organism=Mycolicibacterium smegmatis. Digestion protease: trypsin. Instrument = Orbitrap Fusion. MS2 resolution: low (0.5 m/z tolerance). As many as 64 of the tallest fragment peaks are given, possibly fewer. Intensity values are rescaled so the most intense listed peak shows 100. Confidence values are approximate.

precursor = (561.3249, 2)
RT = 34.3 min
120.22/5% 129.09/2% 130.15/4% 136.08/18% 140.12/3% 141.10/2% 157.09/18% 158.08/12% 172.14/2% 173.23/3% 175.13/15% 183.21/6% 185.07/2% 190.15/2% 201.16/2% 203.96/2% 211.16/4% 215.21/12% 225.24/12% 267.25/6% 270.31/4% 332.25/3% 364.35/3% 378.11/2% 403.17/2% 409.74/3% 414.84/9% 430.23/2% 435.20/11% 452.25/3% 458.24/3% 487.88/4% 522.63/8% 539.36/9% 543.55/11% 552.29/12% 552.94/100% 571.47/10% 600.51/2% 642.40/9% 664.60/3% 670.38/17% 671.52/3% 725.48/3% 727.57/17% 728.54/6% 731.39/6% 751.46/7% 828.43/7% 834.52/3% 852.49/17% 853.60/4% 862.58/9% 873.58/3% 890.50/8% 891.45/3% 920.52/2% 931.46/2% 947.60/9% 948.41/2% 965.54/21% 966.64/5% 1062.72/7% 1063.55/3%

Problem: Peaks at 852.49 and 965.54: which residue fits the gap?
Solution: Spacing 113.05 -> leucine or isoleucine (L/I), residue mass 113.08.

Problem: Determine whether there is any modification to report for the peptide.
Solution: Modifications to report: none.

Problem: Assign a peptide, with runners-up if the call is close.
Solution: RLTSLVGYGR 99%

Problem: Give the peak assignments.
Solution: 129.09 a1 | 136.08 Imm-Y | 157.09 y1-18 | 175.13 y1 | 215.21 y2-17 | 270.31 b2 | 430.23 a4 | 435.20 y4-17 | 452.25 y4 | 458.24 b4 | 552.29 parent-18^2 | 571.47 b5 | 670.38 b6 | 671.52 b6 iso1 | 727.57 b7 | 728.54 b7 iso1 | 751.46 y7 | 834.52 y8-18 | 852.49 y8 | 853.60 y8 iso1 | 862.58 a8 | 873.58 b8-17 | 890.50 b8 | 891.45 b8 iso1 | 947.60 b9 | 948.41 b9 iso1 | 965.54 y9 | 966.64 y9 iso1

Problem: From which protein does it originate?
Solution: Enoyl-CoA hydratase (MSMEG_5639, A0R3Y5), residues 137 to 146.

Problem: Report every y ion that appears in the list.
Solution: y1, y4, y7, y8 and y9.